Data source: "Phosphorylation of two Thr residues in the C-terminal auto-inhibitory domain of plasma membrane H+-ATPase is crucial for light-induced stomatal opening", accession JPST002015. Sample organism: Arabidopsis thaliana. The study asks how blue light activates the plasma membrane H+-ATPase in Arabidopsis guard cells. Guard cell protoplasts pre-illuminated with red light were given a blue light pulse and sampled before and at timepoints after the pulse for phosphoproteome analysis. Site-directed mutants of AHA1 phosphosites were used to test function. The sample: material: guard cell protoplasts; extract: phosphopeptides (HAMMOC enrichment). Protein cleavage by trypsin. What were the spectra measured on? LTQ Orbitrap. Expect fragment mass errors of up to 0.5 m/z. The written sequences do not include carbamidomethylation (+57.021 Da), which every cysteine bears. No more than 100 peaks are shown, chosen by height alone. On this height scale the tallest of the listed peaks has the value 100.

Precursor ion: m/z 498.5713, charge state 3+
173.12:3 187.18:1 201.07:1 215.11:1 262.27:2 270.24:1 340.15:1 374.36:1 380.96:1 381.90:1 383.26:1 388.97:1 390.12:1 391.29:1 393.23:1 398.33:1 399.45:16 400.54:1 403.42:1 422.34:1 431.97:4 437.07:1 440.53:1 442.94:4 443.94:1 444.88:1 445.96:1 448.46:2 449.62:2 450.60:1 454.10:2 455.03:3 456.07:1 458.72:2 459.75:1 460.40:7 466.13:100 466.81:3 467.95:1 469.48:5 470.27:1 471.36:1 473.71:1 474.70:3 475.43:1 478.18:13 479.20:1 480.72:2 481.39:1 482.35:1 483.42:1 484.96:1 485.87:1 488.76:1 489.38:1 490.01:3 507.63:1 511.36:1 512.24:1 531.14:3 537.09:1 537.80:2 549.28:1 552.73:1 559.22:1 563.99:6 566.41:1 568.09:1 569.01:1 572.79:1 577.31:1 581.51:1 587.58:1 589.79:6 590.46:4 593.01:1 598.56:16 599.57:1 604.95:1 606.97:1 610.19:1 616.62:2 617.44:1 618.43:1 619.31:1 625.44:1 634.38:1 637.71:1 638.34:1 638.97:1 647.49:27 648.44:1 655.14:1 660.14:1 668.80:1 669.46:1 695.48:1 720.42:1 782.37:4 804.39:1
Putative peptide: SLS[Phospho]LEHEKVESR
Match confidence: 0.98
Modifications: phosphorylation on S3 | Calculated monoisotopic mass: 1492.6923 Da | Mass error: -0.1 ppm | Bonds covered: 4 of 11 | Order taken from the database: S1-L2, L4-E5, H6-E10, S11-R12
Marked peaks: 262.27 is y2; 442.94 is y7 2+; 563.99 is y9 2+; 647.49 is y10 2+; 431.97 is y10 3+; 598.56 is y10-H3PO4 2+; 399.45 is y10-H3PO4 3+; 173.12 is a2; 466.13 is precursor-H3PO4 3+